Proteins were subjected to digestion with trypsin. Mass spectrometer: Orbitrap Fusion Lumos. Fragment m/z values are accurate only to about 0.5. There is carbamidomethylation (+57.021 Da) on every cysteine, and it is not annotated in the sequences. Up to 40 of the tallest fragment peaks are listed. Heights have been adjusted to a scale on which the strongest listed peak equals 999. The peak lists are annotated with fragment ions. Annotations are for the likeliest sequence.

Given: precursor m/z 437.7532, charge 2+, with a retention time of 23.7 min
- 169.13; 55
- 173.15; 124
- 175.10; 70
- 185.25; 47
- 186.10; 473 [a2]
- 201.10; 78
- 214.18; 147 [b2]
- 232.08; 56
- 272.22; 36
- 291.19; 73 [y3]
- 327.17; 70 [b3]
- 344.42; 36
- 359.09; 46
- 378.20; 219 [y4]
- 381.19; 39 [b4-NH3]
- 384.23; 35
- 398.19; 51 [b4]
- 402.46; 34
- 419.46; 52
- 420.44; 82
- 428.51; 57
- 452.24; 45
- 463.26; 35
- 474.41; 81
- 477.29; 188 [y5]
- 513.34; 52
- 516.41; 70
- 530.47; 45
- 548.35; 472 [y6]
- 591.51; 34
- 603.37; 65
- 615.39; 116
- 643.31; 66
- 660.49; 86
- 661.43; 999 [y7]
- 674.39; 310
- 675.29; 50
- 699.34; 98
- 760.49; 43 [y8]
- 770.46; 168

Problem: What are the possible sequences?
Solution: NVIAVSSGK
Est. probability: 0.99